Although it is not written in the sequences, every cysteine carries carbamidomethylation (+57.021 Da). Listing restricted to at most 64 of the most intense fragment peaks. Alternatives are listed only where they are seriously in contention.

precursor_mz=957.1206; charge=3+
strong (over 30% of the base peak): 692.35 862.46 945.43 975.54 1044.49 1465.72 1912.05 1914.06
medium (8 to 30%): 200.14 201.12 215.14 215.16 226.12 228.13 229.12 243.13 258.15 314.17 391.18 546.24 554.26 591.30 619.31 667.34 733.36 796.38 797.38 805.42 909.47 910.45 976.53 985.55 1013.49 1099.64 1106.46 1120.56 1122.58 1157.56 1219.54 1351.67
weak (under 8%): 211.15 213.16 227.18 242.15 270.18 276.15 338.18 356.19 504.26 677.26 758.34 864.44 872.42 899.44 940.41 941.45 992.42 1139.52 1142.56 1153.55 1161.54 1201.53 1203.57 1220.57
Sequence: AIEYDEDGVNIWNNNFLGITSLDEK
Confidence: high, 99%
Lower-ranked matches: n/a
Calculated mass: 2868.3454 Da; Error: -1.9 ppm; Cleavages seen: 12 of 24; From protein: Uncharacterized protein si:ch211-132g1.3 isoform X1 (si:ch211-132g1.3, A0AC58JFY6); Taxon: Danio rerio; Neutral mass: 2868.340 Da
Fragment assignments: 258.15 is y2-18, 276.15 is y2, 314.17 is b3, 391.18 is y3, 504.26 is y4, 591.30 is y5, 667.34 is y12-17^2, 692.35 is y6, 805.42 is y7, 862.46 is y8, 975.54 is y9, 992.42 is b9, 1106.46 is b10, 1201.53 is b11-18, 1219.54 is b11

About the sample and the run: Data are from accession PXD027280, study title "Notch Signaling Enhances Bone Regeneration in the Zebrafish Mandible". Source organism: Danio rerio. Sample conditions: material: regenerating mandible tissue. The proteins had been digested by trypsin. MS instrument: Q Exactive HF. Charge deconvolution was applied to those fragments whose charge was readable.